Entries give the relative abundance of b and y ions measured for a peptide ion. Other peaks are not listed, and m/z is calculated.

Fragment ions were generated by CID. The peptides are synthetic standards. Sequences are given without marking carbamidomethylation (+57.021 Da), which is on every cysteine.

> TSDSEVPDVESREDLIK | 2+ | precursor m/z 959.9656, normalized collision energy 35
(373.28, 5) [y3]
(391.15, 1) [b4]
(488.31, 3) [y4]
(520.19, 5) [b5]
(544.80, 3) [y9++]
(602.31, 2) [y10++]
(617.35, 1) [y5]
(619.26, 11) [b6]
(650.84, 16) [y11++]
(700.38, 14) [y12++]
(716.31, 1) [b7]
(764.90, 2) [y13++]
(773.45, 2) [y6]
(808.41, 55) [y14++]
(830.37, 6) [b15++]
(831.34, 4) [b8]
(860.48, 14) [y7]
(865.93, 8) [y15++]
(886.91, 3) [b16++]
(909.44, 1) [y16++]
(930.41, 3) [b9]
(989.53, 8) [y8]
(1059.45, 3) [b10]
(1088.59, 26) [y9]
(1203.62, 3) [y10]
(1300.67, 100) [y11]
(1302.58, 7) [b12]
(1399.74, 7) [y12]
(1431.62, 4) [b13]
(1528.79, 2) [y13]
(1546.65, 13) [b14]
(1659.73, 7) [b15]
(1772.82, 8) [b16]

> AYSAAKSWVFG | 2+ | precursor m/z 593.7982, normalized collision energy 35
(223.11, 51) [y2]
(235.11, 9) [b2]
(322.18, 12) [y3]
(393.18, 4) [b4]
(433.21, 1) [b8++]
(464.21, 14) [b5]
(476.75, 5) [y9++]
(482.75, 8) [b9++]
(508.26, 9) [y4]
(556.28, 70) [b10++]
(558.28, 2) [y10++]
(679.34, 9) [b7]
(723.38, 12) [y6]
(794.42, 14) [y7]
(865.46, 23) [y8]
(952.49, 32) [y9]
(964.49, 100) [b9]

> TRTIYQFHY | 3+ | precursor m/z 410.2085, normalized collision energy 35
(129.58, 4) [b2++]
(182.08, 22) [y1]
(233.61, 3) [y3++]
(236.65, 9) [b4++]
(258.16, 3) [b2]
(297.64, 20) [y4++]
(318.18, 63) [b5++]
(319.14, 8) [y2]
(359.20, 12) [b3]
(379.17, 69) [y5++]
(382.21, 81) [b6++]
(435.71, 2) [y6++]
(455.74, 4) [b7++]
(466.21, 88) [y3]
(472.29, 100) [b4]
(486.23, 2) [y7++]
(524.27, 14) [b8++]
(564.29, 7) [y8++]
(594.27, 83) [y4]
(635.35, 18) [b5]
(757.33, 20) [y5]
(763.41, 2) [b6]

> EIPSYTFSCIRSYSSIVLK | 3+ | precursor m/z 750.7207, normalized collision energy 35
(646.41, 3) [y6]
(706.88, 6) [y12++]
(780.42, 19) [y13++]
(830.94, 25) [y14++]
(912.47, 6) [y15++]
(955.99, 6) [y16++]
(995.98, 6) [b17++]
(1004.51, 100) [y17++]

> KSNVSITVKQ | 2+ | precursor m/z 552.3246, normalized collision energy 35
(216.13, 2) [b2]
(275.17, 24) [y2]
(330.18, 2) [b3]
(374.24, 6) [y3]
(429.25, 11) [b4]
(475.29, 20) [y4]
(479.29, 4) [b9++]
(488.28, 11) [y9++]
(516.28, 5) [b5]
(588.37, 6) [y5]
(629.36, 24) [b6]
(675.40, 28) [y6]
(730.41, 17) [b7]
(774.47, 5) [y7]
(829.48, 100) [b8]
(888.51, 10) [y8]
(957.57, 78) [b9]
(975.55, 42) [y9]

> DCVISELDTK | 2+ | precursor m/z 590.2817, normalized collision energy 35
(248.16, 9) [y2]
(276.06, 29) [b2]
(346.68, 1) [y6++]
(363.19, 12) [y3]
(375.13, 46) [b3]
(476.27, 9) [y4]
(488.22, 36) [b4]
(532.77, 4) [y9++]
(575.25, 6) [b5]
(605.31, 12) [y5]
(692.35, 86) [y6]
(704.29, 4) [b6]
(805.43, 100) [y7]
(817.38, 9) [b7]
(904.50, 58) [y8]
(932.40, 8) [b8]
(1033.45, 4) [b9]

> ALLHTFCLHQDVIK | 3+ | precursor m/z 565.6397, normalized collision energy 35
(185.13, 12) [b2]
(260.20, 5) [y2]
(298.21, 8) [b3]
(359.27, 19) [y3]
(370.21, 9) [y6++]
(422.21, 3) [b7++]
(426.75, 5) [y7++]
(435.27, 12) [b4]
(474.29, 5) [y4]
(506.77, 8) [y8++]
(536.32, 11) [b5]
(547.28, 25) [b9++]
(580.30, 16) [y9++]
(602.35, 19) [y5]
(611.31, 7) [b10++]
(630.82, 65) [y10++]
(668.83, 68) [b11++]
(683.39, 5) [b6]
(699.35, 81) [y11++]
(718.36, 73) [b12++]
(739.41, 20) [y6]
(755.90, 100) [y12++]
(774.90, 47) [b13++]
(812.44, 3) [y13++]
(843.42, 5) [b7]
(852.49, 7) [y7]
(956.50, 7) [b8]
(1012.52, 4) [y8]
(1159.59, 4) [y9]
(1260.64, 5) [y10]

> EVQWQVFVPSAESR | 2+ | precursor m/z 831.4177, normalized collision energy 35
(357.18, 2) [b3]
(543.26, 3) [b4]
(549.26, 1) [y5]
(646.32, 100) [y6]
(653.33, 4) [y11++]
(671.31, 6) [b5]
(717.36, 5) [y12++]
(745.38, 20) [y7]
(770.38, 16) [b6]
(892.45, 32) [y8]
(917.45, 13) [b7]
(991.52, 14) [y9]
(1016.52, 55) [b8]
(1113.57, 2) [b9]
(1119.58, 8) [y10]
(1305.66, 5) [y11]